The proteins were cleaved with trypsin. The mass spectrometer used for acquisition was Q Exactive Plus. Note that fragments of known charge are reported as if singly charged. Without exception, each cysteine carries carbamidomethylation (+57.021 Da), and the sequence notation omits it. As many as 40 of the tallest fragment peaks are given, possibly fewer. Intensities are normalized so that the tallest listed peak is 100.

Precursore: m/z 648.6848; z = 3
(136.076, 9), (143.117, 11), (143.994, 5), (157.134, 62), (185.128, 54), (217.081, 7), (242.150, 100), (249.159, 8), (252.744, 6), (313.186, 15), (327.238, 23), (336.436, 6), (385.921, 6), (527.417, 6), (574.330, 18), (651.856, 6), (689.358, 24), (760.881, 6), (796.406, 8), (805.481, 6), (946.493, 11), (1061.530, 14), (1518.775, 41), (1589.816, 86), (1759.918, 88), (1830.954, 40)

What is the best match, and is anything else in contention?
IAGLASELKDEKDTAVQR (99%)

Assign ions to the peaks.
242.15 [b3], 1759.92 [y16], 1589.82 [y14], 157.13 [a2], 185.13 [b2], 1518.78 [y13], 1830.95 [y17], 689.36 [y6], 574.33 [y5], 313.19 [internal-AGLA], 1061.53 [y9], 946.49 [y8], 217.08 [internal-SE], 651.86 [y11++]

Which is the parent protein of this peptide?
Sjogrens syndrome scleroderma autoantigen 1 (NVIE_001550, A0A060HG48), residues 94 to 111.

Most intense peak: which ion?
The peak at m/z 242.150 is b3: the first 3 residues (IAG), charge 1+.